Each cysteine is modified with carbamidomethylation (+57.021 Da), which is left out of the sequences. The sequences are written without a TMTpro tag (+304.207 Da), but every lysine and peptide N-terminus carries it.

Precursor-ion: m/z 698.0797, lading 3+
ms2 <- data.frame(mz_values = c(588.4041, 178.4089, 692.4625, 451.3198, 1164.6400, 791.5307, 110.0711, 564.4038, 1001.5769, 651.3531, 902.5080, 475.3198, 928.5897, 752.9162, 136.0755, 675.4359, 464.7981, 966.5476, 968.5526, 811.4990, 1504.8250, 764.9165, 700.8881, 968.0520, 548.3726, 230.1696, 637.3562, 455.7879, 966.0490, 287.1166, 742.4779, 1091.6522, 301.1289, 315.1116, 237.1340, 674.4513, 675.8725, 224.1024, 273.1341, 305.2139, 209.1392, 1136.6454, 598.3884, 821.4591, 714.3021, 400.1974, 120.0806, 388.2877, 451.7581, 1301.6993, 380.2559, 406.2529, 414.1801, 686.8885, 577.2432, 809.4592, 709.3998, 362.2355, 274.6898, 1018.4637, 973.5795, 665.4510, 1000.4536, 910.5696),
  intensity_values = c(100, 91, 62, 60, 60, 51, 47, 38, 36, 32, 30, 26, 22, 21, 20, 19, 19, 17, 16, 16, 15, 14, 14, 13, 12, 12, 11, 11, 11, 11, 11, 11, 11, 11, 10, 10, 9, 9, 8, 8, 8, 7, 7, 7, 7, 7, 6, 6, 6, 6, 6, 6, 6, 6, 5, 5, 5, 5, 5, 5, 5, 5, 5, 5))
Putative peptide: GLLPGCVYHVQLK
Match confidence: almost certain, 99%
Chemical formula: C84[13C]14H160N20[15N]4O23S
Intensity explained: 73%
Backbone bonds with an ion: 11 of 12
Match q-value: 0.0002
Neutral mass: 2091.217 Da
Order taken from the database: P4-G5
Identified fragments: 110.0711 immonium H; 136.0755 immonium Y; 209.1392 int. HV-CO; 237.1340 int. HV; 273.1341 int. YH-CO; 301.1289 int. YH; 305.2139 intact tag; 315.1116 int. PGC; 362.2355 b1; 400.1974 int. VYH; 414.1801 int. PGCV; 451.3198 y1; 464.7981 y5++; 475.3198 b2; 564.4038 y2; 577.2432 int. PGCVY; 588.4041 b3; 651.3531 b9++; 674.4513 y3-H2O; 675.4359 y3-NH3; 692.4625 y3; 700.8881 b10++; 714.3021 int. PGCVYH; 742.4779 b5; 752.9162 y10++; 764.9165 b11++; 791.5307 y4; 809.4592 y11++; 821.4591 b12++; 902.5080 b6; 928.5897 y5; 973.5795 a7; 1001.5769 b7; 1091.6522 y6; 1136.6454 a8; 1164.6400 b8; 1301.6993 b9; 1504.8250 y10

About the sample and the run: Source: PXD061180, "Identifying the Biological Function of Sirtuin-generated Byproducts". The sample analysed here came from Homo sapiens. Recorded for this sample: strain: HCT116; material: cell lysate; extract: soluble fraction after 48-58 °C heat gradient; multiplexed treatments: water control, O-acetyl-ADP-ribose, ADP-ribose, nicotinamide, NAD, AMP (1 mM each). Proteins were proteolysed with trypsin. These are HCD spectra acquired on Orbitrap Fusion Lumos.